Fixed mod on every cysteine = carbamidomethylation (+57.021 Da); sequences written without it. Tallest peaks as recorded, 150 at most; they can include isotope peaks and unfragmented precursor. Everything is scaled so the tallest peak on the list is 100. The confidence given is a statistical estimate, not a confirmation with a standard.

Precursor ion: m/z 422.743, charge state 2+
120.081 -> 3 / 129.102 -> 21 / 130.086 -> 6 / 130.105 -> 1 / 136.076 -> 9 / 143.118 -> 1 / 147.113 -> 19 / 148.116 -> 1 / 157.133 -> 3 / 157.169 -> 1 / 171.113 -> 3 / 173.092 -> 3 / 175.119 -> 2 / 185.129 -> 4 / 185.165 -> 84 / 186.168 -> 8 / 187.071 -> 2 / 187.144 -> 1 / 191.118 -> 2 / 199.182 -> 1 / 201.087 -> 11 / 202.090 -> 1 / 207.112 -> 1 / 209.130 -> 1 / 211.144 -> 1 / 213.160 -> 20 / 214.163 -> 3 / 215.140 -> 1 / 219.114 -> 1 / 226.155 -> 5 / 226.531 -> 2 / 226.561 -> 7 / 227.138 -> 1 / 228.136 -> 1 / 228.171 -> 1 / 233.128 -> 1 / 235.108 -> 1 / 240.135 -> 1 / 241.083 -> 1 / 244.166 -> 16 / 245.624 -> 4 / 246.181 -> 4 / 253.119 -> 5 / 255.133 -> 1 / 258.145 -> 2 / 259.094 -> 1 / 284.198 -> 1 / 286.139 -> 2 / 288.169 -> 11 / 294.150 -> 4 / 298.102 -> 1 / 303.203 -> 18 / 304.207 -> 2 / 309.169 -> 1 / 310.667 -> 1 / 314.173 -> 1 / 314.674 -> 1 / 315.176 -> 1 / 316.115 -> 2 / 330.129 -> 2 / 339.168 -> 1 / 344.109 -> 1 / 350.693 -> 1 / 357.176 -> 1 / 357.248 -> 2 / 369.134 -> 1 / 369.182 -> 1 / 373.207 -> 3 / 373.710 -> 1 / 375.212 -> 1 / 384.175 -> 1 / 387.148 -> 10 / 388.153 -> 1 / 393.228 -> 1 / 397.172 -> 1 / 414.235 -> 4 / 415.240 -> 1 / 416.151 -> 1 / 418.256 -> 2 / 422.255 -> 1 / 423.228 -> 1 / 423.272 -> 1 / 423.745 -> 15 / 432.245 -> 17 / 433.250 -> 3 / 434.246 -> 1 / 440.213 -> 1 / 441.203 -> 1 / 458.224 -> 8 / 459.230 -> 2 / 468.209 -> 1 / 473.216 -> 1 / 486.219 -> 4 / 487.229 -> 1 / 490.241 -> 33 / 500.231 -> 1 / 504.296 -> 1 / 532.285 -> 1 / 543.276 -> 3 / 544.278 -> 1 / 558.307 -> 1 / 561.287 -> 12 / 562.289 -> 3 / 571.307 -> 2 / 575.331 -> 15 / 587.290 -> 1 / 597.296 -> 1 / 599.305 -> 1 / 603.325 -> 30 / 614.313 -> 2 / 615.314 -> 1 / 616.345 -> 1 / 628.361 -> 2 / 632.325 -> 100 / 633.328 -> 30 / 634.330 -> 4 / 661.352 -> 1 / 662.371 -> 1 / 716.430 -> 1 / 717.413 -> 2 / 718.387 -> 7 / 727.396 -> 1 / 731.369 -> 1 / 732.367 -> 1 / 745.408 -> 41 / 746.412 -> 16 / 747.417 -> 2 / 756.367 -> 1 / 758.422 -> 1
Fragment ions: 129.102 (y1-H2O+) | 130.086 (y1-NH3+) | 130.105 (y1-H2O+ iso1) | 147.113 (y1+) | 148.116 (y1+ iso1) | 157.133 (LA-CO internal) | 173.092 (AE-CO internal) | 185.129 (LA internal) | 185.165 (a2+) | 186.168 (a2+ iso1) | 187.071 (EG internal) | 201.087 (AE internal) | 202.090 (AE internal iso1) | 213.160 (b2+) | 214.163 (b2+ iso1) | 228.171 (y2-H2O+) | 241.083 (EE-H2O internal) | 246.181 (y2+) | 259.094 (EE internal) | 284.198 (b3+) | 286.139 (EGV internal) | 298.102 (EEG-H2O internal) | 303.203 (y3+) | 304.207 (y3+ iso1) | 314.173 (LAE internal) | 316.115 (EEG internal) | 330.129 (AEE internal) | 373.207 (y7++) | 373.710 (y7++ iso1) | 387.148 (AEEG internal) | 388.153 (AEEG internal iso1) | 414.235 (y4-H2O+) | 415.240 (y4-H2O+ iso1) | 432.245 (y4+) | 433.250 (y4+ iso1) | 543.276 (y5-H2O+) | 544.278 (y5-H2O+ iso1) | 561.287 (y5+) | 562.289 (y5+ iso1) | 571.307 (a6+) | 599.305 (b6+) | 614.313 (y6-H2O+) | 615.314 (y6-H2O+ iso1) | 632.325 (y6+) | 633.328 (y6+ iso1) | 634.330 (y6+ iso2) | 727.396 (y7-H2O+) | 745.408 (y7+) | 746.412 (y7+ iso1) | 747.417 (y7+ iso2)
Potential peptides:
1. VLAEEGVK, 99%
Formula: C37H65N9O13
Calculated mass: 843.4702 Da
Share of listed intensity explained: 67%
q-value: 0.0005
Protein: Flavoprotein (Ferpe_0664, H9UB99)
Protein's organism: Fervidobacterium pennivorans
Order not fixed by the main ion series: none

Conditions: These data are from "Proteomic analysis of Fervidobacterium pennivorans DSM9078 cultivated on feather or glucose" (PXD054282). Sample species: Fervidobacterium pennivorans DSM 9078. Conditions of this sample: strain: DSM 9078; genome: CP003260. Proteins were digested with trypsin. The mass spectrometer used for acquisition was Orbitrap Exploris 480.